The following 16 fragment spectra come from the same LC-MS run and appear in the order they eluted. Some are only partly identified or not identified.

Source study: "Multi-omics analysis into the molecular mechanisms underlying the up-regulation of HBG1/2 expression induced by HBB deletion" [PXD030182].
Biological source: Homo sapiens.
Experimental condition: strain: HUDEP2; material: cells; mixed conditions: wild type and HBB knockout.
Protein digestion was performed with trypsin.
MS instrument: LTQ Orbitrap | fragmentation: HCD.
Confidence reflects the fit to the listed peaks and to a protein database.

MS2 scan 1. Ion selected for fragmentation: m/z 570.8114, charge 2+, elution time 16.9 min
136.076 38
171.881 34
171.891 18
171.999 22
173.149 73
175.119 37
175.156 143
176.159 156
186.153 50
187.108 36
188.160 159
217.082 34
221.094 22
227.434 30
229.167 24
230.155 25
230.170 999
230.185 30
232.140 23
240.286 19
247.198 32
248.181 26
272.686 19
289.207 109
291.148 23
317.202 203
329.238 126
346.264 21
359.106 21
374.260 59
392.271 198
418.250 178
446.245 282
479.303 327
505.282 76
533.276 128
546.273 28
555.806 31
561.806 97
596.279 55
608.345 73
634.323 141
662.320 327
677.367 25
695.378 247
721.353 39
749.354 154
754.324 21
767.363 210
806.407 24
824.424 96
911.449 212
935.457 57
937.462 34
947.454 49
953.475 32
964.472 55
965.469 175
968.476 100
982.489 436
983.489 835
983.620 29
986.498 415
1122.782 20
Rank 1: [+229.1629]-STSESRSR selected as M+2
ID confidence: possible, 60%
Fragment annotation:
175.119	y1
230.170	tag ion
289.207	a1
317.202	b1
418.250	b2
505.282	b3
634.323	b4
721.353	b5
947.454	b7-NH3

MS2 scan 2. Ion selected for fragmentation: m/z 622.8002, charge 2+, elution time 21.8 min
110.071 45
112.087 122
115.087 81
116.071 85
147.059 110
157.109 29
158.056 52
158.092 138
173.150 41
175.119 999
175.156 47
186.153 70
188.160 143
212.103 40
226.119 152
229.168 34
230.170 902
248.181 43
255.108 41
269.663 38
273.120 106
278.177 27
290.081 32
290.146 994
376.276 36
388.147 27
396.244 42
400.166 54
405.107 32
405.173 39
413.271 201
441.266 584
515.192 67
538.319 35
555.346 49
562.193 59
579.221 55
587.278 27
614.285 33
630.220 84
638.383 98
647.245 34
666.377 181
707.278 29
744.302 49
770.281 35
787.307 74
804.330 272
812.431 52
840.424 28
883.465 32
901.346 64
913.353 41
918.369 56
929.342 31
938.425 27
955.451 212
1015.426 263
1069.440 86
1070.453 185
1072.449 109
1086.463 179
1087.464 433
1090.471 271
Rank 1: [+229.1629]-PNPQC[+71.0371]DDR
ID confidence: probable, 90%
Fragment annotation:
112.087	imm. R-NH3
157.109	y1-H2O
158.092	y1-NH3
175.119	y1
212.103	int. NP
226.119	int. PQ
230.170	tag ion
273.120	y2-NH3
290.081	int. C[+71.0371]D
290.146	y2
388.147	y3-NH3
400.166	int. PQC[+71.0371]
405.107	int. C[+71.0371]DD
405.173	y3
413.271	a2
441.266	b2
515.192	int. PQC[+71.0371]D
538.319	b3
562.193	y4-NH3
579.221	y4
614.285	precursor-NH3++
630.220	int. PQC[+71.0371]DD
638.383	a4
666.377	b4
707.278	y5
787.307	y6-NH3
804.330	y6
812.431	a5
840.424	b5
901.346	y7-NH3
918.369	y7
938.425	b6-NH3
955.451	b6

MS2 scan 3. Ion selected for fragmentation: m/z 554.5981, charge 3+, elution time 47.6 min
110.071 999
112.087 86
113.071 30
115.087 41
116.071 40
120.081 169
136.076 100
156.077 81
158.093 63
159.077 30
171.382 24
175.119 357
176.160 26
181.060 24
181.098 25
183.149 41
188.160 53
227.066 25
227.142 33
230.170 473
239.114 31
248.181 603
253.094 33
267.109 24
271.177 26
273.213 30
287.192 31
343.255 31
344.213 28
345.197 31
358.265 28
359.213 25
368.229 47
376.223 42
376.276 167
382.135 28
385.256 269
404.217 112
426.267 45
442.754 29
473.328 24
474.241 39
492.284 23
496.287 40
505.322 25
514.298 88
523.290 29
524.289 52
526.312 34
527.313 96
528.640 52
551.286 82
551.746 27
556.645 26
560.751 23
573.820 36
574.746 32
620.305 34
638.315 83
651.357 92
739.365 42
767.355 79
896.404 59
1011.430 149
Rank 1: [+229.1629]-C[+71.0371]FSEEN[+0.9840]HEPLR
ID confidence: probable, 90%
Fragment annotation:
110.071	imm. H
112.087	imm. R-NH3
120.081	imm. F
158.093	y1-NH3
175.119	y1
230.170	tag ion
239.114	int. HE-CO
253.094	int. N[+0.9840]H
267.109	int. HE
271.177	y2-NH3
368.229	y3-NH3
376.223	a1
382.135	int. EN[+0.9840]H
385.256	y3
404.217	b1
496.287	y4-H2O
514.298	y4
523.290	a2
551.286	b2
574.746	b7++
620.305	b3-H2O
638.315	b3
651.357	y5
739.365	a4
767.355	b4
896.404	b5
1011.430	b6

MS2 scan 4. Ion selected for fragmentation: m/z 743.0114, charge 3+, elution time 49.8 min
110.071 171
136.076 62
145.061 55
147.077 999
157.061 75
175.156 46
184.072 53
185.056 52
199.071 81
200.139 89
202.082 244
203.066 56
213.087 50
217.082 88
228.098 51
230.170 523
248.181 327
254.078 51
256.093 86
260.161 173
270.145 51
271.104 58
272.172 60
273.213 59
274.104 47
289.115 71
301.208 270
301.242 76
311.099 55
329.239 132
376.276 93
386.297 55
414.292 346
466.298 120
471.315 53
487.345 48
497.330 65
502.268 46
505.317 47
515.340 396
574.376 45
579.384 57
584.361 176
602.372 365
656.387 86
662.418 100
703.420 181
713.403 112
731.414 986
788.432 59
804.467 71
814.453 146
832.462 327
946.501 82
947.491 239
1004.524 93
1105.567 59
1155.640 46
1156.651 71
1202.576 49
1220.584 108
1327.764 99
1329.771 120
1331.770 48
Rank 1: [+229.1629]-ALTSETN[+0.9840]GTDSNGSNSSNIQ
ID confidence: confident, 98%
Theoretical neutral mass: 2226.0087 Da; Cleavages seen: 11 of 19; Order not fixed by the main ion series: G8-T9, S11-N18
Fragment annotation:
145.061	int. GS
147.077	y1
184.072	int. SN-H2O
185.056	int. DS-H2O
199.071	int. SE-H2O
202.082	int. SN
203.066	int. DS
217.082	int. SE
230.170	tag ion
256.093	int. TN[+0.9840]G-H2O
260.161	y2
271.104	int. SNS-H2O
273.213	a1
274.104	int. TN[+0.9840]G
289.115	int. SNS
301.208	b1
386.297	a2
414.292	b2
487.345	a3
497.330	b3-H2O
515.340	b3
574.376	a4
584.361	b4-H2O
602.372	b4
703.420	a5
713.403	b5-H2O
731.414	b5
804.467	a6
814.453	b6-H2O
832.462	b6
947.491	b7
1105.567	b9
1202.576	b10-H2O
1220.584	b10

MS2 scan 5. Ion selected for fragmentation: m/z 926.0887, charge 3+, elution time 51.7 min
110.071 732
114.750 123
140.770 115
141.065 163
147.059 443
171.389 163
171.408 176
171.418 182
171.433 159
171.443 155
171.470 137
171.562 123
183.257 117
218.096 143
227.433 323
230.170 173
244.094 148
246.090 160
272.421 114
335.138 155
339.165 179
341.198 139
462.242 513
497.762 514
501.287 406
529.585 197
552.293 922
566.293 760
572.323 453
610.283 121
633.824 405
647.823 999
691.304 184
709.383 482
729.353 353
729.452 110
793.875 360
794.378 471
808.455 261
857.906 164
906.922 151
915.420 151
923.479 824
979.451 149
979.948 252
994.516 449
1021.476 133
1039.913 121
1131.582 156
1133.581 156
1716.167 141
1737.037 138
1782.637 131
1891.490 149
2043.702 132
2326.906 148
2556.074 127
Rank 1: [+229.1629]-AAEAHVDAHYYEQNEQPTGTC[+71.0371]AA
ID confidence: probable, 90%
Fragment annotation:
110.071	imm. H
218.096	int. C[+71.0371]A-CO
230.170	tag ion
244.094	int. NE
246.090	int. C[+71.0371]A
335.138	y3
462.242	b7++
497.762	b8++
501.287	b3
566.293	b9++
572.323	b4
647.823	b10++
691.304	y7
709.383	b5
729.353	b11++
793.875	b12++
794.378	b12++ 13C
808.455	b6
857.906	b13++
923.479	b7
979.451	b15++
979.948	b15++ 13C
994.516	b8
1131.582	b9

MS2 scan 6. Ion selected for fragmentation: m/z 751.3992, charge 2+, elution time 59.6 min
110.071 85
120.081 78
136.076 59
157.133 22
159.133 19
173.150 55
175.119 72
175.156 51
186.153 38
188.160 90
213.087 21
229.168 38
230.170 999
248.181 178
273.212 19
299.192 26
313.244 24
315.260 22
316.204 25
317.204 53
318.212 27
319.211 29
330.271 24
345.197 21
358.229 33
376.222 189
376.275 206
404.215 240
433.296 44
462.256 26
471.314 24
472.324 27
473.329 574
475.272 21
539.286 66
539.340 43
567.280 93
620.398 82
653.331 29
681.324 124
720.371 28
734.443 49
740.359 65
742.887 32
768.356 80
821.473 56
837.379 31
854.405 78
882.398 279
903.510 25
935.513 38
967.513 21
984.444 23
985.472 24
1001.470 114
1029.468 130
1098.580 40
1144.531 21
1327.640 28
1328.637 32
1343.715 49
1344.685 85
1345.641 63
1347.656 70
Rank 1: [+229.1629]-C[+71.0371]YNSNFPK[+229.1629]
ID confidence: probable, 90%
Fragment annotation:
120.081	imm. F
136.076	imm. Y
230.170	tag ion
376.222	a1
376.275	y1
404.215	b1
473.329	y2
539.286	a2
567.280	b2
620.398	y3
653.331	a3
681.324	b3
734.443	y4
740.359	a4
742.887	precursor-NH3++
768.356	b4
821.473	y5
854.405	a5
882.398	b5
935.513	y6
1001.470	a6
1029.468	b6
1098.580	y7

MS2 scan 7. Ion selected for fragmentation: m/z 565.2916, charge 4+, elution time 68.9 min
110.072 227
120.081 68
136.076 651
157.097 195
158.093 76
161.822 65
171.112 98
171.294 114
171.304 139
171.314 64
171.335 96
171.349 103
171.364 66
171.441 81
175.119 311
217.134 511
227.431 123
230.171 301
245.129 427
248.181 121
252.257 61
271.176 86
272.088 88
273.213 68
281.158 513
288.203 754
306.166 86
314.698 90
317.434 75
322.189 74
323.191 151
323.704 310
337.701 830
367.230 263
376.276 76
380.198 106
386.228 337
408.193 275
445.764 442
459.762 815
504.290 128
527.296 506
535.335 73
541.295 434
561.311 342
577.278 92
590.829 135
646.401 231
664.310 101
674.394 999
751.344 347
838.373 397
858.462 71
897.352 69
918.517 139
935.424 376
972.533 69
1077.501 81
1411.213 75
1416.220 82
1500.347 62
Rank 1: [+229.1629]-HHGIPFYVAAPSSSC[+71.0371]DLR selected as M+1
ID confidence: probable, 90%
Fragment annotation:
110.072	imm. H
120.081	imm. F
136.076	imm. Y
158.093	y1-NH3
171.112	int. GI
175.119	y1
217.134	int. PF-CO
230.171	tag ion
245.129	int. PF
271.176	y2-NH3
281.158	b3++
288.203	y2
337.701	b4++
367.230	b1
386.228	b5++
408.193	int. PFY
459.762	b6++
504.290	b2
541.295	b7++
561.311	b3
577.278	y4
590.829	b8++
646.401	a4
664.310	y5
674.394	b4
751.344	y6
838.373	y7
918.517	b6
935.424	y8
1077.501	y10

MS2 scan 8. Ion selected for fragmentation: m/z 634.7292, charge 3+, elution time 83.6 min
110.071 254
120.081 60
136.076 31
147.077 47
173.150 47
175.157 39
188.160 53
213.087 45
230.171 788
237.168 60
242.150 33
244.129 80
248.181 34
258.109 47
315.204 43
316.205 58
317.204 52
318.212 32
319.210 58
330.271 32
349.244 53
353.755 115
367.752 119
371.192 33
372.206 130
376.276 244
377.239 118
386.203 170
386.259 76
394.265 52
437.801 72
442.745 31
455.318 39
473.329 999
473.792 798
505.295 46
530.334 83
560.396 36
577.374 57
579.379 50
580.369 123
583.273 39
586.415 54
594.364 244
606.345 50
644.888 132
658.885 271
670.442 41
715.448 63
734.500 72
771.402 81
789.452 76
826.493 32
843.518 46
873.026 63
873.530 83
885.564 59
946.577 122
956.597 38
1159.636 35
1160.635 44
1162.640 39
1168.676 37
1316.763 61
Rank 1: [+229.1629]-FK[+229.1629]PDIQEIPK[+229.1629]
ID confidence: confident, 99%
Theoretical neutral mass: 1901.1595 Da; Cleavages seen: 8 of 9; Order not fixed by the main ion series: P3-D4
Fragment annotation:
120.081	imm. F
213.087	int. PD
230.171	tag ion
237.168	y2++
242.150	int. IQ
258.109	int. QE
349.244	a1
367.752	b2++
371.192	int. IQE
376.276	y1
377.239	b1
455.318	y2-H2O
473.329	y2
473.792	b4++
530.334	b5++
583.273	int. PDIQE
586.415	y3
594.364	b6++
658.885	b7++
734.500	b2
826.493	y5-NH3
843.518	y5
946.577	b4
956.597	y6
1168.676	y8
1316.763	b7

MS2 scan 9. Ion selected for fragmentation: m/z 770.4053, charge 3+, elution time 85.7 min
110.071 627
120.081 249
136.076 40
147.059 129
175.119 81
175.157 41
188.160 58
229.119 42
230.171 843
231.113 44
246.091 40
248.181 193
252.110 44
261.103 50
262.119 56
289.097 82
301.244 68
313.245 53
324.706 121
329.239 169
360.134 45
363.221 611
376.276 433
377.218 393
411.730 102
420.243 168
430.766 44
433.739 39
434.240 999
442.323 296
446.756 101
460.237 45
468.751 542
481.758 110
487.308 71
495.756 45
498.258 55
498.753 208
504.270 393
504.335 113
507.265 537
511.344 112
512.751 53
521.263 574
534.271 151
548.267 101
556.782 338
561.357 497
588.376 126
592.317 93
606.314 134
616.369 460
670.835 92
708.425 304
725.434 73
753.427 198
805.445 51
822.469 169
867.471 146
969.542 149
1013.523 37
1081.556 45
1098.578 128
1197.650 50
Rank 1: [+229.1629]-VLC[+71.0371]HNC[+71.0371]AVEFNFGQK[+229.1629]
ID confidence: probable, 90%
Fragment annotation:
110.071	imm. H
120.081	imm. F
229.119	int. VE
230.171	tag ion
246.091	int. C[+71.0371]A
252.110	int. HN
261.103	int. NC[+71.0371]-CO
262.119	int. FN
289.097	int. NC[+71.0371]
301.244	a1
329.239	b1
360.134	int. NC[+71.0371]A
376.276	y1
377.218	b4++
434.240	b5++
442.323	b2
487.308	y2-NH3
504.335	y2
512.751	b6-NH3++
521.263	b6++
548.267	b7-NH3++
556.782	b7++
561.357	y3
588.376	a3
606.314	b8++
616.369	b3
670.835	b9++
708.425	y4
725.434	a4
753.427	b4
805.445	y5-NH3
822.469	y5
867.471	b5
969.542	y6
1081.556	y7-NH3
1098.578	y7
1197.650	y8

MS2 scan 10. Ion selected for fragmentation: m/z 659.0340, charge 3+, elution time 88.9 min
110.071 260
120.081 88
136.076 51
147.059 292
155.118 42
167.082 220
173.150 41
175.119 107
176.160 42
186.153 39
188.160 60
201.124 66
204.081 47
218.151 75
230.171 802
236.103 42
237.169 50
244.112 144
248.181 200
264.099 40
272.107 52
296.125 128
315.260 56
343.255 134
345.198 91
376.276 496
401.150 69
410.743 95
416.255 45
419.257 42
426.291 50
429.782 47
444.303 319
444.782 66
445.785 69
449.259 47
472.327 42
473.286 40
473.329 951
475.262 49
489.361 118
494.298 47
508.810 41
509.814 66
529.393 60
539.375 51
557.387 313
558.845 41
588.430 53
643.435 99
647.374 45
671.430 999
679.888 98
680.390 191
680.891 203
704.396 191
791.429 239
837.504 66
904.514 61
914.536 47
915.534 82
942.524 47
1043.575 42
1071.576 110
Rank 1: [+229.1629]-LTINPC[+71.0371]EISGC[+71.0371]PK[+229.1629]
ID confidence: probable, 90%
Fragment annotation:
201.124	int. IS
230.171	tag ion
237.169	y2++
244.112	int. PC[+71.0371]-CO
272.107	int. PC[+71.0371]
315.260	a1
343.255	b1
376.276	y1
401.150	int. PC[+71.0371]E
426.291	b2-H2O
444.303	b2
473.329	y2
529.393	a3
539.375	b3-H2O
557.387	b3
643.435	a4
647.374	y3
671.430	b4
704.396	y4
791.429	y5
904.514	y6
914.536	a6
942.524	b6
1043.575	a7
1071.576	b7

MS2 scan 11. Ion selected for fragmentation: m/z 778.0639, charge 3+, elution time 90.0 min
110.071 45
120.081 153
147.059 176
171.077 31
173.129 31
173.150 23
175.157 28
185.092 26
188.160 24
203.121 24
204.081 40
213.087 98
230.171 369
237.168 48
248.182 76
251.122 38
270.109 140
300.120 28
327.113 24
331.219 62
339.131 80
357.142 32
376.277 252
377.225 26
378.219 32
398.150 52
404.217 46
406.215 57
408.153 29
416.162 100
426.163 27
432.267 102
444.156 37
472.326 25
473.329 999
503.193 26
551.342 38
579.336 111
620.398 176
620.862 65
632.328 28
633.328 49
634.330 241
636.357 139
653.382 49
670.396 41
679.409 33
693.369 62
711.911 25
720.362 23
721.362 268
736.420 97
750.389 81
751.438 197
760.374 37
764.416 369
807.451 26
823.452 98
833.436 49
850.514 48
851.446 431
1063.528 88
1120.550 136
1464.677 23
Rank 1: [+229.1629]-TTFGQSPDGC[+71.0371]STVMFPK[+229.1629]
ID confidence: probable, 90%
Fragment annotation:
120.081	imm. F
185.092	int. SP
213.087	int. PD
230.171	tag ion
237.168	y2++
270.109	int. PDG
300.120	int. SPD
331.219	b1
357.142	int. SPDG
376.277	y1
432.267	b2
444.156	int. PDGC[+71.0371]
473.329	y2
551.342	a3
579.336	b3
620.398	y3
636.357	b4
736.420	a5
751.438	y4
764.416	b5
823.452	a6
833.436	b6-H2O
850.514	y5
851.446	b6
1063.528	b8
1120.550	b9
1464.677	b12-H2O

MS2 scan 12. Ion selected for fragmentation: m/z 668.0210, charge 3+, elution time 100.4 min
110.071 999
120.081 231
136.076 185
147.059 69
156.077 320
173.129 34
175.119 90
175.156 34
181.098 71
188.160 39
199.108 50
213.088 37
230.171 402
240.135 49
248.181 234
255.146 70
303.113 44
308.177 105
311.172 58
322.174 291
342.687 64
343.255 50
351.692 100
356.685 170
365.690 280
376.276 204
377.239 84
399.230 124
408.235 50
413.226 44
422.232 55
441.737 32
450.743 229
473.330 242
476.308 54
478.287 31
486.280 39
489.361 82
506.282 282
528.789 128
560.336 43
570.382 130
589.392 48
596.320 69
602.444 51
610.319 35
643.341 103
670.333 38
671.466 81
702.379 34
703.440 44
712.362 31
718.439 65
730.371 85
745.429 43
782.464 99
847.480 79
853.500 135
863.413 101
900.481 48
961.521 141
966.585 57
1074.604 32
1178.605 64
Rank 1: [+229.1629]-FEHSLGVGYLAGC[+71.0371]LVH
ID confidence: probable, 90%
Fragment annotation:
110.071	imm. H
120.081	imm. F
136.076	imm. Y
156.077	y1
230.171	tag ion
255.146	y2
303.113	int. AGC[+71.0371]
322.174	b3++
356.685	b4-H2O++
365.690	b4++
377.239	b1
413.226	b5-H2O++
422.232	b5++
441.737	b6-H2O++
450.743	b6++
478.287	a2
506.282	b2
528.789	b8++
610.319	b9++
643.341	b3
670.333	y6
702.379	b11++
712.362	b4-H2O
730.371	b4
900.481	b6

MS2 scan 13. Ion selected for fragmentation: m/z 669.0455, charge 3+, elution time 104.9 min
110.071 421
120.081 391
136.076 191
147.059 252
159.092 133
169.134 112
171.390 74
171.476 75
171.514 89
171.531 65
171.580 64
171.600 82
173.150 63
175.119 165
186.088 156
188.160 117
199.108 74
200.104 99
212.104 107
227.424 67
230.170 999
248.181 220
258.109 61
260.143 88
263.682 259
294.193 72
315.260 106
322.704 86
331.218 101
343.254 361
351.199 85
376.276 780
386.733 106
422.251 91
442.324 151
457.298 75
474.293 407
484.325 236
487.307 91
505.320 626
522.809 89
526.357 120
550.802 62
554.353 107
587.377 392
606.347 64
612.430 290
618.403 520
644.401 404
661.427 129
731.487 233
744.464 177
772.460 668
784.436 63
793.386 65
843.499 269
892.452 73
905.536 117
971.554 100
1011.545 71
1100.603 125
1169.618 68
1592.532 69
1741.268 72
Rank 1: [+229.1629]-LMLGQAQEC[+71.0371]LLEK[+229.1629]
ID confidence: probable, 90%
Fragment annotation:
186.088	int. GQ
200.104	int. QA
230.170	tag ion
258.109	int. QE
315.260	a1
343.254	b1
376.276	y1
474.293	b2
487.307	y2-H2O
505.320	y2
587.377	b3
618.403	y3
644.401	b4
731.487	y4
744.464	a5
772.460	b5
843.499	b6
905.536	y5
971.554	b7
1100.603	b8

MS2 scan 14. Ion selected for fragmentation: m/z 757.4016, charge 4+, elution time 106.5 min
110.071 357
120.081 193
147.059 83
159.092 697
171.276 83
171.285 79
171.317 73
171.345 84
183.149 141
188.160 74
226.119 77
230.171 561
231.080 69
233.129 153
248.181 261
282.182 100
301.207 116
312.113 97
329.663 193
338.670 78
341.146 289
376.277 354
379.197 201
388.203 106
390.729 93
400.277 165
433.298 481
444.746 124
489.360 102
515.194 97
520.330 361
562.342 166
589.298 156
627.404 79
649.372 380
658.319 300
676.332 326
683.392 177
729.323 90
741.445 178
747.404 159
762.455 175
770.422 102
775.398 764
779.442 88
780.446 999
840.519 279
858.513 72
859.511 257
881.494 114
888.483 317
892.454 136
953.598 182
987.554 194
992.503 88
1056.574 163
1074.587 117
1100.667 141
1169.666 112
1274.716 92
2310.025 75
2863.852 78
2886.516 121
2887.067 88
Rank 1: [+229.1629]-GGC[+71.0371]ASVIVSLTTQC[+71.0371]PQDLTPYSGK[+229.1629] selected as M+1
ID confidence: probable, 90%
Fragment annotation:
230.171	tag ion
341.146	int. PQD
376.277	y1
390.729	y5++
433.298	y2
515.194	int. C[+71.0371]PQD
520.330	y3
589.298	b4
658.319	b5-H2O
676.332	b5
683.392	y4
747.404	a6
775.398	b6
780.446	y5
881.494	y6
888.483	b7
987.554	b8
1056.574	b9-H2O
1074.587	b9
1169.666	b10-H2O

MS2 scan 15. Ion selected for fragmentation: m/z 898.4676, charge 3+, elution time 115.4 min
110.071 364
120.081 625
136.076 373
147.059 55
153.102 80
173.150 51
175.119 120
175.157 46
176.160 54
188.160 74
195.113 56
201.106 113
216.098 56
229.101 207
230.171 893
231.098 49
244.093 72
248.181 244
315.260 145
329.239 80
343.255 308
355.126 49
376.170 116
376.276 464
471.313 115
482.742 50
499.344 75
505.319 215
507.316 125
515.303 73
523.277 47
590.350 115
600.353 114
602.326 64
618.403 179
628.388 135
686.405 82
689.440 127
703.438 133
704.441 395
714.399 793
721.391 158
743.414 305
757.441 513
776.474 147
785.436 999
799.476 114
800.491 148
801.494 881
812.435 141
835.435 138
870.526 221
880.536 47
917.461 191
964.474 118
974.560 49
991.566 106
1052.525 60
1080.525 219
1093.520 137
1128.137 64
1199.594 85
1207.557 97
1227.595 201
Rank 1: [+229.1629]-LGVEN[+0.9840]C[+71.0371]YFPMFVSQSALEK[+229.1629] selected as M+1
ID confidence: probable, 90%
Fragment annotation:
120.081	imm. F
136.076	imm. Y
230.171	tag ion
315.260	a1
343.255	b1
376.170	int. FPM
376.276	y1
499.344	b3
505.319	y2
618.403	y3
628.388	b4
689.440	y4
743.414	b5
776.474	y5
917.461	b6
991.566	y7
1052.525	a7
1080.525	b7
1199.594	a8
1227.595	b8

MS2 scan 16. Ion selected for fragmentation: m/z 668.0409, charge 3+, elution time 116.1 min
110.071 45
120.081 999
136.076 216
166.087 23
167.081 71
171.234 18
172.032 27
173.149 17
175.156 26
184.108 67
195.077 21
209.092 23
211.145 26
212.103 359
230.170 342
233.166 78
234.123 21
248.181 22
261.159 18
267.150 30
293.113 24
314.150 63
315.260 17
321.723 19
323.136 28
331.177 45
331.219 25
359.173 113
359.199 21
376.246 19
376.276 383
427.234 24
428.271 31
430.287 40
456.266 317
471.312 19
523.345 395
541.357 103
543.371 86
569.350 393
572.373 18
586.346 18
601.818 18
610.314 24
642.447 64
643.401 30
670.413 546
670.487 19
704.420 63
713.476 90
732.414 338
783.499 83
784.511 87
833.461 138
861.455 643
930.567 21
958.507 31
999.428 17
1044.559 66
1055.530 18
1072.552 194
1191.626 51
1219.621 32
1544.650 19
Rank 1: [+229.1629]-PEIYEPNFIFFK[+229.1629]
ID confidence: confident, 99%
Theoretical neutral mass: 2001.1017 Da; Cleavages seen: 10 of 11; Order not fixed by the main ion series: P1-E2
Fragment annotation:
120.081	imm. F
136.076	imm. Y
184.108	int. PN-CO
212.103	int. PN
230.170	tag ion
233.166	int. FI-CO
261.159	int. FI
293.113	int. YE
359.173	int. PNF
376.276	y1
428.271	a2
456.266	b2
523.345	y2
541.357	a3
569.350	b3
670.413	y3
704.420	a4
732.414	b4
783.499	y4
833.461	a5
861.455	b5
930.567	y5
958.507	b6
1044.559	a7
1055.530	b7-NH3
1072.552	b7
1191.626	a8
1219.621	b8